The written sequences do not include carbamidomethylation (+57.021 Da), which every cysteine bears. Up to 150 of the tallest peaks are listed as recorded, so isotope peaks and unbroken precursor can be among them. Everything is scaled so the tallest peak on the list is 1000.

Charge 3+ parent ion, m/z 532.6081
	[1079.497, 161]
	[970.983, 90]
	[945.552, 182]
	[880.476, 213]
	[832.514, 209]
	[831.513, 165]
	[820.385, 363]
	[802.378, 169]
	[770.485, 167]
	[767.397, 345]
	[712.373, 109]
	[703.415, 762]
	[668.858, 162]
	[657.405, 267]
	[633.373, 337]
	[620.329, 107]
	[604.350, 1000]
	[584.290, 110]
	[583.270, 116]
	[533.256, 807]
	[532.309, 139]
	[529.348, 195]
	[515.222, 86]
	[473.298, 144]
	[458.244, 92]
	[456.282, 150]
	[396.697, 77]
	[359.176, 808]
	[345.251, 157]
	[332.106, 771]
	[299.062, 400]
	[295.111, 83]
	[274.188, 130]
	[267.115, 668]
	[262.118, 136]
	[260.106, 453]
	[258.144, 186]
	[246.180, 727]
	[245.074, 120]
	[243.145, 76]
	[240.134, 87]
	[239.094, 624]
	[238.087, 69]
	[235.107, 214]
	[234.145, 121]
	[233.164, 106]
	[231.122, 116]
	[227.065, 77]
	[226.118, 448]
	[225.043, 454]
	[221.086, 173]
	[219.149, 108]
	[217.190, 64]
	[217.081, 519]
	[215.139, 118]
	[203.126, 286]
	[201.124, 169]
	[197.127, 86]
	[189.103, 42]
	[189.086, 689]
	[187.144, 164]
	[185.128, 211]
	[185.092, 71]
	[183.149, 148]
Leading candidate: ATSEDFNKVMQVVK
Estimated confidence: very strong, 99%
Modifications: none; Explained intensity: 26%; Bond coverage: 8 of 13; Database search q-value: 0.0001; Protein: Engulfment and cell motility protein 1 (ELMO1, Q92556); Residues: 472-485; Residues the ladder does not order: A1-T2, E4-F6, M10-Q11, V13-K14
Peak identities: y_2 at 246.180, y_3 at 345.251, y_5 at 604.350, y_6 at 703.415, y_7 at 831.513, y_8 at 945.552, y_11^2 at 668.858, y_12^2 at 712.373, y_4-NH3 at 456.282, internal VMQ at 359.176, internal VMQV at 458.244

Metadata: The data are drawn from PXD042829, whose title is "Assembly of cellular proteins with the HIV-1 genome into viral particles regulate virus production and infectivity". The sample under study is from Homo sapiens. Sample details: strain: SupT1; material: Flag immunoprecipitate from cell lysate. Protein cleavage by trypsin. The mass spectrometer used for acquisition was Q Exactive. Fragment peaks have been charge-reduced to 1+ wherever their charge could be determined.